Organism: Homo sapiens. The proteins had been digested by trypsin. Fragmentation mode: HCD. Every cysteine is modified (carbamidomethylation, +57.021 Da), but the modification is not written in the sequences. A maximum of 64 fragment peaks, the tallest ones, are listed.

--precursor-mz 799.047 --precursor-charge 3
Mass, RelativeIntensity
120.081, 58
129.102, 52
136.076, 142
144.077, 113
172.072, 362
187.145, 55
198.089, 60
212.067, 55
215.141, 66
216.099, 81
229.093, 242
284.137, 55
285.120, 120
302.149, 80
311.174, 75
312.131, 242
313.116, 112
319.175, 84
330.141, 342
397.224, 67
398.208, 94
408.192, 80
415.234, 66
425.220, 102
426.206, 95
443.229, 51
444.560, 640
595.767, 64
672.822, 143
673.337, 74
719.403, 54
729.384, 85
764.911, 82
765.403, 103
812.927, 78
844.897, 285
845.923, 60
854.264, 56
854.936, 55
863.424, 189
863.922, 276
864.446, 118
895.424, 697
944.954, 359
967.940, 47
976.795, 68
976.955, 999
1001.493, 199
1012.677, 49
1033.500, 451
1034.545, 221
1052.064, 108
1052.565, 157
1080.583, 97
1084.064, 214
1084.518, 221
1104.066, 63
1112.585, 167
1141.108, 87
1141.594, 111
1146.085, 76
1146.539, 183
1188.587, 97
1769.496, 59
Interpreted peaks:
- 319.175: y3 +GSR
- 672.822: y11^2+
- 844.897: y14^2+ +CAL
- 895.424: y15^2+ +T
- 976.955: y16^2+ +Y
- 1033.500: y17^2+ +L
- 172.072: b2 +NG
- 229.093: b3 +G
- 330.141: b4 +T
- 443.229: b5 +L
- 302.149: y3-NH3
- 216.099: y4-NH3^2+
- 863.424: y15-CH4SO^2+
- 944.954: y16-CH4SO^2+
- 1001.493: y17-CH4SO^2+
- 212.067: b3-NH3
- 312.131: b4-H2O
- 313.116: b4-NH3
- 144.077: a2
- 187.145: TL-CO internal
- 215.141: TL internal
- 136.076: imm(Y)
- 863.922: y15-CH4SO^2+ M+1
Proposed peptides:
  NGGTLYTCALRPM(+15.99)YIYGEGSR (0.90)
Formula: C103H159N29O33S2 | Matched intensity: 56% | Bond coverage: 8 of 20 | From protein: 3 beta-hydroxysteroid dehydrogenase/Delta 5-->4-isomerase type 1 (HSD3B1, P14060) | Location: 176-196 | Protein's organism: Homo sapiens | Residues the ladder does not order: N1-G2, C8-L10, R11-E18, G19-R21